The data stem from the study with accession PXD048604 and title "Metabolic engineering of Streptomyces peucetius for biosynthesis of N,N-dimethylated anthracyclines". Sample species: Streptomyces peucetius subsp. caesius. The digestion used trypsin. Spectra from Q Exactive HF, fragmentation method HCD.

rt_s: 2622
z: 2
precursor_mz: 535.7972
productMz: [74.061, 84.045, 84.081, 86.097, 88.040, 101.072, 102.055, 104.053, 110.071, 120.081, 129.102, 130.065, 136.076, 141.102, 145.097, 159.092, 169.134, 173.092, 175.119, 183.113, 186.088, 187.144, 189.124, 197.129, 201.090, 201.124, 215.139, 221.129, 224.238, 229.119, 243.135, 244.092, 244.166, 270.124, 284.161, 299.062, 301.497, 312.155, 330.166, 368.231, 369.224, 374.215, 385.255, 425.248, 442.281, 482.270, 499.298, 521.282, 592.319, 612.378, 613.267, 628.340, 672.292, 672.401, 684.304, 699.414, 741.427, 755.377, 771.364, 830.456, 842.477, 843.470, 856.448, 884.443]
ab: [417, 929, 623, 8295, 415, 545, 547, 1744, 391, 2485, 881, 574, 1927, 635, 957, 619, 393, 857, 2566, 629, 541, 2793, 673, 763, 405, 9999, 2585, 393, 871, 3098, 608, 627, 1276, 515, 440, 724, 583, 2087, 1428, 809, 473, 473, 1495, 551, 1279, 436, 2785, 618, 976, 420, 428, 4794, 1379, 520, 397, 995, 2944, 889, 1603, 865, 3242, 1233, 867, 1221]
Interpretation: DLTLENPIR, probability 99%
Elemental formula: C46H79N13O16
Theoretical neutral mass: 1069.5768 Da
Error: +2.9 ppm
Intensity explained: 61%
Bond coverage: 6 of 8
Protein: Pup--protein ligase (pafA, A0ABY6I4L8)
Location: 242-250
Protein's organism: Streptomyces peucetius
Precursor neutral mass: 1069.580 Da
Fragment annotation:
| m/z | ion |
|---|---|
| 74.061 | Imm-T |
| 84.045 | Imm-E-H2O |
| 86.097 | Imm-L/I |
| 88.040 | a1 |
| 102.055 | Imm-E |
| 175.119 | y1 |
| 187.144 | internal LT-CO |
| 197.129 | internal LT-H2O |
| 201.124 | a2 |
| 215.139 | internal LT |
| 229.119 | b2 |
| 243.135 | internal LE |
| 244.092 | internal EN |
| 312.155 | b3-H2O |
| 330.166 | b3 |
| 368.231 | y3-NH3 |
| 385.255 | y3 |
| 482.270 | y4-NH3 |
| 499.298 | y4 |
| 628.340 | y5 |
| 741.427 | y6 |
| 842.477 | y7 |